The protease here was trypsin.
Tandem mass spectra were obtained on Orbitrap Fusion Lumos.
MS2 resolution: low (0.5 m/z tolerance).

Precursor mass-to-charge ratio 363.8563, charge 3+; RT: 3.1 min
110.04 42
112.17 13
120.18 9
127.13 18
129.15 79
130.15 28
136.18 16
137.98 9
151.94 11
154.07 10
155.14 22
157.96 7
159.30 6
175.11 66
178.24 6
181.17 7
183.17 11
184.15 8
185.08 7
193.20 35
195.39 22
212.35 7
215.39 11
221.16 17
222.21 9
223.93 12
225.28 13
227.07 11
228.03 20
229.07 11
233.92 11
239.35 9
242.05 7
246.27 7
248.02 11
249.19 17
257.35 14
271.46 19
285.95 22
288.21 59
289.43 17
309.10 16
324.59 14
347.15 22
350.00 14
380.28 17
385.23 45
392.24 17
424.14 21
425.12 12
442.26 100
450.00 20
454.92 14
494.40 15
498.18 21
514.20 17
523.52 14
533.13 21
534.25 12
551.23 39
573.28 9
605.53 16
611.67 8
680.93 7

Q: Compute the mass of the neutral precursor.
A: Subtract 1.00728 from the m/z and multiply the result by 3: 1088.547 Da.

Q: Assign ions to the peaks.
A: imm(H) at 110.04; y_1+ at 175.11; y_3++ at 193.20; y_2+ at 288.21; b_8++ at 324.59; y_3+ at 385.23; y_4+ at 442.26; b_7+ at 551.23

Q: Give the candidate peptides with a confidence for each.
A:
#1 GGQHGGGPGPLR (confidence 99%)

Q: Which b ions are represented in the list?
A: b7 and b8.

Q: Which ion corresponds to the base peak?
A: m/z: 442.26 | Ion: y_4+ | Description: the last 4 residues (GPLR), charge 1+